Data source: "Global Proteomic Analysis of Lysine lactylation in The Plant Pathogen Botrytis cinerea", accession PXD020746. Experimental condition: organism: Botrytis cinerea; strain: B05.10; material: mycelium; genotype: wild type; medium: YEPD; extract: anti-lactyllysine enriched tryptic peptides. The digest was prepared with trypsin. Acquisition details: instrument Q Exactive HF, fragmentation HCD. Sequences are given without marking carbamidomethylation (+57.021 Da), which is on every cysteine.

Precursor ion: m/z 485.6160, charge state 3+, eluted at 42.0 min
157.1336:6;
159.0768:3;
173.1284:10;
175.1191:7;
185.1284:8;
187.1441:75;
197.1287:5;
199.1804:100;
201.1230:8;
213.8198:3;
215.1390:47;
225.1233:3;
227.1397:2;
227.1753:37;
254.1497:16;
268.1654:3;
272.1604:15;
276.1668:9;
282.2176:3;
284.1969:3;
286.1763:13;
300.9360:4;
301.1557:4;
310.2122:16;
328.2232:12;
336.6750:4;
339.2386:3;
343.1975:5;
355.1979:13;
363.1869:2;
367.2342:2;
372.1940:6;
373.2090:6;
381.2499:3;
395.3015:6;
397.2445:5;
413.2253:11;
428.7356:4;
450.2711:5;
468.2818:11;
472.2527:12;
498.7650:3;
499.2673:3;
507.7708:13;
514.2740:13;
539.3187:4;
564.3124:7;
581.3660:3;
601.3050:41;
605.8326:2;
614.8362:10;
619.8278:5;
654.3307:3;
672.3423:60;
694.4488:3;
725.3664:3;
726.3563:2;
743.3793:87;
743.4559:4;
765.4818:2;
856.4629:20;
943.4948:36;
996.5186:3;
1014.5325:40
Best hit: LLTLASLAASTHTR 99%
Modified residues: none
Mass error: +0.6 ppm
Cleavages seen: 12 of 13
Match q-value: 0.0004
Neutral mass: 1453.826 Da
Residues whose order the peaks leave open: none
Assigned peaks:
internal-LA-28 157.1336
internal-AS 159.0768
internal-SL-28 173.1284
y1 175.1191
internal-LA 185.1284
internal-LT-28 187.1441
internal-LT-18 197.1287
a2 199.1804
internal-SL 201.1230
internal-LT 215.1390
b2 227.1753
internal-LAS-18 254.1497
internal-TLA-18 268.1654
internal-LAS 272.1604
y2 276.1668
internal-TLA 286.1763
y5^2 301.1557
b3-18 310.2122
b3 328.2232
y6^2 336.6750
internal-ASLA 343.1975
y7-18^2 363.1869
y7^2 372.1940
internal-TLAS 373.2090
y3 413.2253
y8^2 428.7356
y9^2 472.2527
y10-18^2 498.7650
y10-18^2 iso1 499.2673
y10^2 507.7708
y4 514.2740
y11^2 564.3124
b6-18 581.3660
y5 601.3050
y12-18^2 605.8326
y12^2 614.8362
y6-18 654.3307
y6 672.3423
b7-18 694.4488
y7-18 725.3664
y7-17 726.3563
y7 743.3793
b8-18 765.4818
y8 856.4629
y9 943.4948
y10-18 996.5186
y10 1014.5325